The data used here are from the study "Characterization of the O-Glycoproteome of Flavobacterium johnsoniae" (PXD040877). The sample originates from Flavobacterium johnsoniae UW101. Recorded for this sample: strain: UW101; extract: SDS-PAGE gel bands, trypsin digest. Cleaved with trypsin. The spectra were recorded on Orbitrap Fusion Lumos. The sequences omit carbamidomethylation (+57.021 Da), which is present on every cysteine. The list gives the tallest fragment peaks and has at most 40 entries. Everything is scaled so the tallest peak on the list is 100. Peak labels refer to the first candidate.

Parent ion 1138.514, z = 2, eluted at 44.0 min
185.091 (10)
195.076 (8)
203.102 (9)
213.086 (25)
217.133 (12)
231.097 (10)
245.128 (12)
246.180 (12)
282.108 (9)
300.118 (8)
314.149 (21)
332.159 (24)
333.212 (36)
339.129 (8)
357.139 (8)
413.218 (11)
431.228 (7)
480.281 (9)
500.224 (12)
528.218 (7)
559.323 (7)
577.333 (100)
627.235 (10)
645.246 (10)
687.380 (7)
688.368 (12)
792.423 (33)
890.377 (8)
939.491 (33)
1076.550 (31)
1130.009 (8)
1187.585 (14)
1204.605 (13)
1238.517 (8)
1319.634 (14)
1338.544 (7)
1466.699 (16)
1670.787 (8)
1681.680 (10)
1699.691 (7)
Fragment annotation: [(246.18, "y2 +VK"), (333.21, "y3 +S"), (480.28, "y4 +F"), (577.33, "y5 +P"), (792.42, "y7 +SQ"), (939.49, "y8 +F"), (1076.55, "y9 +H"), (1204.61, "y10 +Q"), (1319.63, "y11 +D"), (1466.70, "y12 +F"), (1670.79, "y14 +GF"), (231.10, "b2 +[+42.0106]-TS"), (1699.69, "b16"), (559.32, "y5-H2O"), (687.38, "y6-H2O"), (688.37, "y6-NH3"), (1187.59, "y10-NH3"), (213.09, "b2-H2O"), (300.12, "b3-H2O"), (357.14, "b4-H2O"), (645.25, "b8-H2O"), (1681.68, "b16-H2O"), (203.10, "a2"), (1130.01, "prec-NH3²⁺"), (217.13, "internal PF-CO"), (245.13, "internal PF"), (314.15, "internal PFS-H2O"), (332.16, "internal PFS"), (431.23, "internal PFSV"), (500.22, "internal QHFS"), (528.22, "internal FDQH")]
Sequence: [+42.0106]-TSSGSGSGFFDQHFSQPFSVK
Posterior probability: 85%
Formula: C102H142N26O34
Matched intensity: 87%
Bonds covered: 12 of 20
Source protein: OmpA/MotB domain protein (Fjoh_0697, A5FM39)
Location: 41-61
Species: Flavobacterium johnsoniae
Neutral mass: 2275.013 Da